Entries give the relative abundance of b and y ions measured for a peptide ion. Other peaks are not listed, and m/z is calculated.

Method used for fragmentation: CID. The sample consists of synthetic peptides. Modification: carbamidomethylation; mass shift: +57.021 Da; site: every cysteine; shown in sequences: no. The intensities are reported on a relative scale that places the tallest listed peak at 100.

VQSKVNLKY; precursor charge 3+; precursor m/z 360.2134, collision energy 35
182.081 3 y1
228.134 11 b2
382.737 1 y6++
426.253 100 y7++
449.279 1 b8++
490.282 35 y8++
636.372 2 y5

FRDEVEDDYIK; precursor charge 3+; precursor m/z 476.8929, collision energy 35
147.113 7 y1
260.197 12 y2
274.627 5 b4++
304.177 3 b2
324.161 63 b5++
327.161 9 y5++
388.682 83 b6++
391.682 29 y6++
419.204 3 b3
423.260 8 y3
441.216 9 y7++
446.196 13 b7++
503.709 8 b8++
505.737 2 y8++
538.287 15 y4
548.246 45 b4
563.251 2 y9++
585.241 3 b9++
641.783 11 b10++
647.315 52 b5
653.314 100 y5
776.357 7 b6
782.357 94 y6
1169.475 2 b9

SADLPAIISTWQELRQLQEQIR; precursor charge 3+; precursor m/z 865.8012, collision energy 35
274.103 3 b3
387.187 3 b4
668.361 1 b7
781.445 1 b8
813.939 2 y12++
907.979 8 y14++
964.521 11 y15++
1021.063 4 y16++
1056.582 4 y17++
1105.108 100 y18++
1161.650 3 y19++
1219.164 13 y20++

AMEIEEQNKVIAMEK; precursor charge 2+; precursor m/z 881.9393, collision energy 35
276.155 30 y2
332.127 17 b3
407.196 43 y3
409.744 9 y7++
445.212 13 b4
478.233 78 y4
537.250 13 b9++
574.254 17 b5
586.784 13 b10++
591.317 61 y5
595.316 17 y10++
643.326 9 b11++
659.837 26 y11++
678.845 9 b12++
690.385 43 y6
703.297 22 b6
716.379 48 y12++
744.365 17 b13++
780.901 74 y13++
818.480 100 y7
831.355 17 b7
846.421 65 y14++
932.523 39 y8
945.398 9 b8
1060.582 48 y9
1073.493 26 b9
1172.562 61 b10
1189.625 83 y10
1285.646 65 b11
1318.667 70 y11
1356.683 39 b12
1431.751 17 y12
1487.723 39 b13
1560.794 9 y13
1616.766 17 b14

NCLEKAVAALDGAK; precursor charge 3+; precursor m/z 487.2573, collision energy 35
147.113 2 y1
275.171 8 y3
287.663 2 y6++
323.182 17 y7++
358.673 13 b6++
372.716 13 y8++
388.165 2 b3
390.198 17 y4
408.235 63 y9++
443.726 51 b8++
472.282 5 y10++
479.245 21 b9++
503.282 35 y5
517.208 1 b4
535.787 12 b10++
536.803 2 y11++
574.320 62 y6
593.346 12 y12++
621.811 3 b12++
645.357 100 y7
657.330 3 b13++
673.361 12 y13++
716.340 15 b6
744.425 10 y8
815.462 10 y9
886.445 2 b8

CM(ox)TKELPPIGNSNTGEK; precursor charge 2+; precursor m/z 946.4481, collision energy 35
308.073 2 b2
409.121 2 b3
434.225 2 y4
537.216 1 b4
635.299 2 y6
666.259 2 b5
742.391 1 y14++
749.342 2 y7
779.343 30 b6
780.363 4 b14++
792.915 2 y15++
806.364 11 y8
873.395 4 b16++
876.395 3 b7
919.448 3 y9
1016.501 8 y10
1086.532 6 b9
1113.553 100 y11
1143.554 1 b10
1226.638 12 y12
1257.597 2 b11
1355.680 9 y13
1458.672 1 b13
1483.775 2 y14
1559.719 1 b14
1584.823 1 y15

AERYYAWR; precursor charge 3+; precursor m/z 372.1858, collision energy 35
175.119 10 y1
181.103 2 y2++
201.087 14 b2
216.621 12 y3++
260.629 3 b4++
298.153 16 y4++
342.161 43 b5++
357.188 19 b3
361.198 84 y2
432.235 100 y3
457.735 50 y6++
470.719 7 b7++
520.251 14 b4
522.257 45 y7++
595.299 7 y4
683.315 7 b5
754.352 3 b6